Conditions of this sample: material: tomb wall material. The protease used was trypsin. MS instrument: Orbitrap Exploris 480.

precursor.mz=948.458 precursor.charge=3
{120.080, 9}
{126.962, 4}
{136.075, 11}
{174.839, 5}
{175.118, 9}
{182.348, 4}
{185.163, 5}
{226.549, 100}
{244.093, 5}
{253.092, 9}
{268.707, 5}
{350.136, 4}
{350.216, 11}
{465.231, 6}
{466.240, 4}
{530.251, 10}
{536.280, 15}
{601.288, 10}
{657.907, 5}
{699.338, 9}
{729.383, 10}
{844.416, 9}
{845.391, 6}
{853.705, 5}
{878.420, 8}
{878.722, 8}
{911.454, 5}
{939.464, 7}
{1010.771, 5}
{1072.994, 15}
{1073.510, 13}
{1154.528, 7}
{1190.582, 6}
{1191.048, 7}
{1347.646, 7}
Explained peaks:
- 175.12: y1
- 530.25: y4
- 601.29: y5
- 729.38: y6
- 844.42: y7
- 1347.65: y11
- 1072.99: y19^2
- 1154.53: y20^2
- 350.22: b3
- 536.28: b5
- 699.34: b6
- 185.16: a2
- 120.08: immonium F
- 136.08: immonium Y
Call: VLHDAYPDINEASAFDQIDKAPEER [fairly confident]
Modified residues: none; Chemical formula: C124H187N33O44; Theoretical neutral mass: 2842.3410 Da; Bond coverage: 9 of 24; Precursor neutral mass: 2842.352 Da